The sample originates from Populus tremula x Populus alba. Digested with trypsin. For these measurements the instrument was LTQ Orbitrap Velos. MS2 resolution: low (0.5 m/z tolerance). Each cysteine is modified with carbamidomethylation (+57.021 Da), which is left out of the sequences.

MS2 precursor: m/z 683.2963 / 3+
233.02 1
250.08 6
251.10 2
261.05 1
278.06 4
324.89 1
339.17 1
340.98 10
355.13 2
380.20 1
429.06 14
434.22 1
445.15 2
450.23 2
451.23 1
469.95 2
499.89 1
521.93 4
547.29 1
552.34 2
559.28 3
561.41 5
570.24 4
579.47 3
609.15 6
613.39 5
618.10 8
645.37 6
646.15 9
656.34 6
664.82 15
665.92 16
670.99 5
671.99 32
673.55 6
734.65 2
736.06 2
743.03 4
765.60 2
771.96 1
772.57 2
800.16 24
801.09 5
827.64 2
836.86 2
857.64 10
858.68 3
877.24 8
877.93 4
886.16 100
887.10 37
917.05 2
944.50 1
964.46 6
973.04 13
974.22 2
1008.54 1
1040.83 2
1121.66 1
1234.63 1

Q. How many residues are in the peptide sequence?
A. The peptide has 19 residues.

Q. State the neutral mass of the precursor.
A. Taking the proton mass 1.00728 off the m/z and then multiplying by 3 gives 2046.867 Da.

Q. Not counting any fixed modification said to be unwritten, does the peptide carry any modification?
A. Yes. To be listed: formylation on S12.

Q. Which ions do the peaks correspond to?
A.
  521.93 y8(2+)
  579.47 y9(2+) +D
  743.03 y13(2+)
  800.16 y15(2+) +GG
  857.64 y16(2+) +D
  886.16 y17(2+) +G
  645.37 y18(3+) +Y
  278.06 b2 +NY
  561.41 b12(2+)
  570.24 y9-18(2+)
  250.08 a2
  877.24 y17-18(2+) or y17-17(2+)

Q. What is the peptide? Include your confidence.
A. NYGDGGNGGVDS(fo)FANYREK, 0.85

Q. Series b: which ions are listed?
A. b2 and b12.

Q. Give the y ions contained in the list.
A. y8, y9, y13, y15, y16, y17 and y18.

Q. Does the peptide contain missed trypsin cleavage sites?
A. 1 found, after R17.